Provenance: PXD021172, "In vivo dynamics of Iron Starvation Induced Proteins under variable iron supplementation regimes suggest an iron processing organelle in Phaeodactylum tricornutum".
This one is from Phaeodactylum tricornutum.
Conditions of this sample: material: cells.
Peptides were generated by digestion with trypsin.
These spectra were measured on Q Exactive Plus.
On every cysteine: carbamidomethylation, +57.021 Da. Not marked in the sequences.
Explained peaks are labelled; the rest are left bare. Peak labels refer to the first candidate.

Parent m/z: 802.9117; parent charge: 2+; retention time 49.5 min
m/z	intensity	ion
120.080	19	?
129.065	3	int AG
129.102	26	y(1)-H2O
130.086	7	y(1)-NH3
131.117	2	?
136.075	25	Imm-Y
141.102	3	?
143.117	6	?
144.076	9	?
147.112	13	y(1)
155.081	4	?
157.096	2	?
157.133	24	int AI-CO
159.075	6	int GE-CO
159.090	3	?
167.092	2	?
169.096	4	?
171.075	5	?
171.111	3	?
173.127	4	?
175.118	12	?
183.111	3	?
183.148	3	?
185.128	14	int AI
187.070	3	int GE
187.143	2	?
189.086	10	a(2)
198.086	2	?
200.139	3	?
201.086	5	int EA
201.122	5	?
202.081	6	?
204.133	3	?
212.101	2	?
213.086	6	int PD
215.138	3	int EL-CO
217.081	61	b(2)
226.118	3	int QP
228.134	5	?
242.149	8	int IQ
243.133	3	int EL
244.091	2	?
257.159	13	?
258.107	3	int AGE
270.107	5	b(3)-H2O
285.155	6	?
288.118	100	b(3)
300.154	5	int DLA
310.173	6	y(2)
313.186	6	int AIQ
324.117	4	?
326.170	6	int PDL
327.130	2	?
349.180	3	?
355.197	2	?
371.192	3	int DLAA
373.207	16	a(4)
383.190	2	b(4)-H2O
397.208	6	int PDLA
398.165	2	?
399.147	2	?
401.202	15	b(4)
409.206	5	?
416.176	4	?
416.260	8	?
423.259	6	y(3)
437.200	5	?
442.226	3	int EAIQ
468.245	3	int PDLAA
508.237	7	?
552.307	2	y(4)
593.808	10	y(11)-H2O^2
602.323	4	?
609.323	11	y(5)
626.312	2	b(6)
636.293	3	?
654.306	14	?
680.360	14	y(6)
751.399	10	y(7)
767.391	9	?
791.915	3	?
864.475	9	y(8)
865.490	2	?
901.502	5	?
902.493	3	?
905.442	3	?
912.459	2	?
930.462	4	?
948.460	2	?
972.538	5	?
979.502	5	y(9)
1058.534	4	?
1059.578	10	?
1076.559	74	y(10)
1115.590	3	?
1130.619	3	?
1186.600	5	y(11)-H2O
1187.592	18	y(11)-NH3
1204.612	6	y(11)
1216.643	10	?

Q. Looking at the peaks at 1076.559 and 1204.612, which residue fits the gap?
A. Delta = 128.053; match: glutamine (Q) (residue mass 128.059).

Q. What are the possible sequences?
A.
- SEAIQPDLAAGELYK [0.99]

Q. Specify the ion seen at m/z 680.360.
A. mz=680.360; ion=y(6); description=the last 6 residues (AGELYK), charge 1+

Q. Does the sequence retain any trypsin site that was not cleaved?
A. Missed cleavages: none.

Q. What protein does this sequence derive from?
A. RRM domain-containing protein (PHATRDRAFT_42754, B7FPE9), residues 777 to 791.

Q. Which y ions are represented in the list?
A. y1, y2, y3, y4, y5, y6, y7, y8, y9, y10 and y11.